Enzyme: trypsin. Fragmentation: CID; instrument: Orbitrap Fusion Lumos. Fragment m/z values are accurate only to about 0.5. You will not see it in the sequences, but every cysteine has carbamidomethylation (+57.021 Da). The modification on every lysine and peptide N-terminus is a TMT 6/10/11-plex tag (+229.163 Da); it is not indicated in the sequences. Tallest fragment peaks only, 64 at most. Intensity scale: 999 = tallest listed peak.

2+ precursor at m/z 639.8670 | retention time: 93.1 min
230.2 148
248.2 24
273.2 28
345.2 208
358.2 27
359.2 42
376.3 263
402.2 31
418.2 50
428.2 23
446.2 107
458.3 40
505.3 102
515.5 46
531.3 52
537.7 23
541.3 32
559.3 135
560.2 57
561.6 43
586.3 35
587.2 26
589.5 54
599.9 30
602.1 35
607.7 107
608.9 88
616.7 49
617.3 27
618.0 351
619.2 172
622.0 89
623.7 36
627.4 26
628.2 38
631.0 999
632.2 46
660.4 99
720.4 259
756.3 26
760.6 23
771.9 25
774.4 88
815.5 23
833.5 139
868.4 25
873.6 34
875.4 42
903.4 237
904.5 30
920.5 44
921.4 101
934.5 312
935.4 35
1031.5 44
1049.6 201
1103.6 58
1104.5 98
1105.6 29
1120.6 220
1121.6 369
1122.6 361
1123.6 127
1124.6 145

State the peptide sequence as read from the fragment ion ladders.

The precursor m/z of 639.8670 at charge 2+ translates to a neutral mass of 1277.719 Da.

y series | from C-terminus | start H2O + H+ (19.018):
y1 376.3: +357.3 = K(+229.16)
y2 505.3: +129.0 = E
y3 619.2: +113.9 = N
y4 720.4: +101.2 = T
y5 833.5: +113.1 = L/I
y6 934.5: +101.0 = T
Delta mass, final y ion to intact peptide (MH+): 344.2 = D with the terminal +229.16

Here is the b series, read from the N-terminus and starting from a proton (1.007):
b1 345.2: +344.2 = D with the terminal +229.16
b2 446.2: +101.0 = T
b3 559.3: +113.1 = L/I
b4 660.4: +101.1 = T
b5 774.4: +114.0 = N
b6 903.4: +129.0 = E
Remaining mass between the last b ion and MH+ - H2O: 357.3 = K(+229.16)

Assigned peptide DTLTNEK, theoretical mass 1277.723 Da. The steps do not tell L from I, so the letters chosen there are not shown by the ladders.

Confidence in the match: 99%
What each peak is:
parent-H2O++: 631.0
y6: 934.5
y1: 376.3
y4: 720.4
b6: 903.4
b1: 345.2
y3: 619.2
y5: 833.5
b3: 559.3
b2: 446.2
y2: 505.3
b4: 660.4
b5: 774.4
b3 isotope: 560.2
a3: 531.3
a2: 418.2
a6: 875.4
y1-NH3: 359.2
y6 isotope: 935.4
b3-H2O: 541.3
b6 isotope: 904.5
y1-H2O: 358.2
b5-H2O: 756.3
y5-H2O: 815.5
b2-H2O: 428.2